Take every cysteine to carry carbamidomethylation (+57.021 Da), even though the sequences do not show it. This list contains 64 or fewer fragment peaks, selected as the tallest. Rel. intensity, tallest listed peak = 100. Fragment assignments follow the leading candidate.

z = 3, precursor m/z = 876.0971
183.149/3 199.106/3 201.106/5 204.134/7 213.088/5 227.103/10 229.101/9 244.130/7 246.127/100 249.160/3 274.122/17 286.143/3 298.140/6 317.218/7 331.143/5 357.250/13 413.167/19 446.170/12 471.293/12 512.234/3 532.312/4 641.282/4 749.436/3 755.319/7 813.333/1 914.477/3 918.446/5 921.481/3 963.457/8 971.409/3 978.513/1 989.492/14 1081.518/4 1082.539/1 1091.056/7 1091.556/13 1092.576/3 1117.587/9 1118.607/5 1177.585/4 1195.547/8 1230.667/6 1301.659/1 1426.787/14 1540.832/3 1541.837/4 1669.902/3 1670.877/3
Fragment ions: y2 +GK = 204.134 | y3 +I = 317.218 | y5 +SQ = 532.312 | y8 +EQE = 918.446 | y9 +A = 989.492 | y10 +K = 1117.587 | y11 +L = 1230.667 | y13 +PV = 1426.787 | y14 +N = 1540.832 | y20²⁺ = 1091.056 | b2 +CI = 274.122 | b3 +G = 331.143 | b4 +D = 446.170 | y20-NH3²⁺ = 1082.539 | a2 = 246.127 | int. PE-CO = 199.106 | int. DP = 213.088 | int. PE = 227.103 | int. PEA = 298.140 | int. DPEA = 413.167 | int. PEADV = 512.234 | int. PEADVE = 641.282 | y20²⁺ M+1 = 1091.556 | y14 M+1 = 1541.837
Best hit: CIGDPEADVENPVLKAEQESQIGK - 0.99
Modified residues: only the fixed ones
Elemental formula: C110H180N30O42S
Monoisotopic mass: 2625.2592 Da
Error: +3.9 ppm
Share of listed intensity explained: 71%
Bond coverage: 12 of 23
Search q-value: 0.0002
Residues whose order the peaks leave open: C1-I2, P5-E10, P12-V13, E17-E19, S20-Q21, G23-K24

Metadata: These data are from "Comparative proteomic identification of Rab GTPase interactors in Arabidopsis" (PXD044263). The sample originates from Arabidopsis thaliana. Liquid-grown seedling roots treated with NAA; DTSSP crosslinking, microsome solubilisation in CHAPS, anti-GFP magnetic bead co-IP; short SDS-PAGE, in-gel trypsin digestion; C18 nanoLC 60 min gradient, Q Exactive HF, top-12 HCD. Conditions of this sample: strain: Col-0; material: roots; treatment: naphthyl acetic acid; dose: 5 µM; time: 3 days after treatment (17 days growth); medium: 0.3x Murashige and Skoog, 1% sucrose, liquid; extract: anti-GFP co-immunoprecipitation of crosslinked microsomes. Enzymatic digestion was performed using trypsin.